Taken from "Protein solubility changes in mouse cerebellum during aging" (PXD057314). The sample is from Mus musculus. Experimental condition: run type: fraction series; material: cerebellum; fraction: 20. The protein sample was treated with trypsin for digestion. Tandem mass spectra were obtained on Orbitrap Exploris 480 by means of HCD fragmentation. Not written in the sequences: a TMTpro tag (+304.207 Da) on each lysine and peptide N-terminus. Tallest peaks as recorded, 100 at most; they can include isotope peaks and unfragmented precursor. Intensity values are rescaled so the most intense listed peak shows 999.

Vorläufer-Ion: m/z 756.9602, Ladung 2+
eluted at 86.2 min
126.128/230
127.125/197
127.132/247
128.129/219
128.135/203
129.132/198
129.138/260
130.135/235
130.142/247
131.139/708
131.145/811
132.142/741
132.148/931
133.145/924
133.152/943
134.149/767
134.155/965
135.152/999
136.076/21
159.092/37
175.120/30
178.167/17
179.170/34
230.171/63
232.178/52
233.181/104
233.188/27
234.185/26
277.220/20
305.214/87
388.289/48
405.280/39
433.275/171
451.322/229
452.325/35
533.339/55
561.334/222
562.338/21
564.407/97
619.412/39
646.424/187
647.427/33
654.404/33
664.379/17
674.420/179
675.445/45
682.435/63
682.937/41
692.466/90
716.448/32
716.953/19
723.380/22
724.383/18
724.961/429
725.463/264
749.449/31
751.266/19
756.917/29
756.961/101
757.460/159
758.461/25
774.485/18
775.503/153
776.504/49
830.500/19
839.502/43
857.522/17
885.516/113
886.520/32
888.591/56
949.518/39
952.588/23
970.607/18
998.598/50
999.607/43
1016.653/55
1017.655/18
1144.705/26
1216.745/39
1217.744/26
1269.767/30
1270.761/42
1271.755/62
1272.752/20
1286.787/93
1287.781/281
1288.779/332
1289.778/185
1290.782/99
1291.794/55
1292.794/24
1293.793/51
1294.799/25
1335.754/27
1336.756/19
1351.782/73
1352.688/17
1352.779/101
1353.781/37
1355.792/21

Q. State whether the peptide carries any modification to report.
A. Yes, it is modified: oxidation on M4.

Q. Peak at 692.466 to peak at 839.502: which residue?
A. Observed 147.036, residue mass 147.035, matched to methionine (M) with oxidation.

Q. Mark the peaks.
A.
135.152  reporter
134.155  reporter
133.152  reporter
132.148  reporter
133.145  reporter
131.145  reporter
134.149  reporter
132.142  reporter
131.139  reporter
724.961  parent-CH4SO²⁺
725.463  parent-CH4SO²⁺ iso1
129.138  reporter
127.132  reporter
130.142  reporter
130.135  reporter
126.128  reporter
451.322  y1
561.334  b2
128.129  reporter
128.135  reporter
129.132  reporter
127.125  reporter
646.424  a3
674.420  b3
433.275  b1
757.460  b4-CH4SO
775.503  y4-CH4SO
885.516  b5-CH4SO
756.961  parent²⁺
564.407  y2
692.466  y3
305.214  intact tag
888.591  y5-CH4SO
533.339  a2
1016.653  y6-CH4SO
998.598  b6-CH4SO
776.504  y4-CH4SO iso1
675.445  y3-NH3
839.502  y4
999.607  b6-CH4SO iso1
405.280  a1
949.518  b5
452.325  y1 iso1
647.427  a3 iso1
886.520  b5-CH4SO iso1
758.461  b4-CH4SO iso1
952.588  y5
562.338  b2 iso1
1017.655  y6-CH4SO iso1

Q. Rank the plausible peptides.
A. QQIM[+15.9949]QLK
Posterior probability: 99%

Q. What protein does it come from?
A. Glypican-1 (Gpc1, Q9QZF2), residues 454 to 460.

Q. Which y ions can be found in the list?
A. y1, y2, y3, y4 and y5.